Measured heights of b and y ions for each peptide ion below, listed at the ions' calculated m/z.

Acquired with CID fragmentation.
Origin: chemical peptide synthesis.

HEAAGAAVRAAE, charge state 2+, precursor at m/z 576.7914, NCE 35
267.11(34%) "b2"
338.15(9%) "b3"
409.18(13%) "b4"
432.23(6%) "b9²⁺"
446.24(7%) "y4"
466.20(4%) "b5"
467.75(6%) "b10²⁺"
503.26(34%) "b11²⁺"
537.24(8%) "b6"
545.30(9%) "y5"
608.28(5%) "b7"
616.34(14%) "y6"
687.38(8%) "y7"
707.35(5%) "b8"
744.40(37%) "y8"
815.44(36%) "y9"
886.47(100%) "y10"
1005.52(1%) "b11"
1015.52(26%) "y11"

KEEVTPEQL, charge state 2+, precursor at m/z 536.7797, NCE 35
243.63(2%) "b4²⁺"
260.16(4%) "y2"
387.19(2%) "b3"
407.20(3%) "b7²⁺"
471.23(29%) "b8²⁺"
486.26(95%) "y4"
587.30(100%) "y5"
684.36(1%) "b6"
686.37(2%) "y6"
813.40(13%) "b7"
941.46(12%) "b8"

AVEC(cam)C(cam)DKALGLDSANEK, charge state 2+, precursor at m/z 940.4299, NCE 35
276.16(3%) "y2"
300.16(1%) "b3"
390.20(11%) "y3"
417.20(1%) "y8²⁺"
460.19(3%) "b4"
461.24(8%) "y4"
548.27(81%) "y5"
573.31(2%) "y11²⁺"
620.22(4%) "b5"
630.83(2%) "y12²⁺"
663.29(40%) "y6"
666.80(2%) "b12²⁺"
710.32(3%) "b13²⁺"
735.24(23%) "b6"
745.83(5%) "b14²⁺"
776.38(14%) "y7"
790.86(61%) "y14²⁺"
802.86(3%) "b15²⁺"
833.40(100%) "y8"
855.38(52%) "y15²⁺"
863.34(16%) "b7"
867.38(14%) "b16²⁺"
904.91(4%) "y16²⁺"
934.38(2%) "b8"
946.48(18%) "y9"
1017.52(59%) "y10"
1047.46(63%) "b9"
1104.48(11%) "b10"
1145.62(47%) "y11"
1217.57(31%) "b11"
1260.64(14%) "y12"
1332.59(78%) "b12"
1419.62(4%) "b13"
1420.67(13%) "y13"
1490.66(11%) "b14"
1580.70(5%) "y14"
1604.70(7%) "b15"
1709.75(2%) "y15"
1733.75(6%) "b16"

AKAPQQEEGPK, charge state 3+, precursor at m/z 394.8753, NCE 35
200.14(30%) "b2"
244.17(3%) "y2"
248.65(37%) "b5²⁺"
271.18(4%) "b3"
280.14(3%) "y5²⁺"
301.19(13%) "y3"
312.68(28%) "b6²⁺"
344.17(10%) "y6²⁺"
368.23(11%) "b4"
377.20(58%) "b7²⁺"
408.20(3%) "y7²⁺"
430.23(17%) "y4"
441.72(14%) "b8²⁺"
456.72(5%) "y8²⁺"
470.23(3%) "b9²⁺"
492.24(100%) "y9²⁺"
496.29(10%) "b5"
518.76(2%) "b10²⁺"
556.29(20%) "y10²⁺"
559.27(32%) "y5"
687.33(33%) "y6"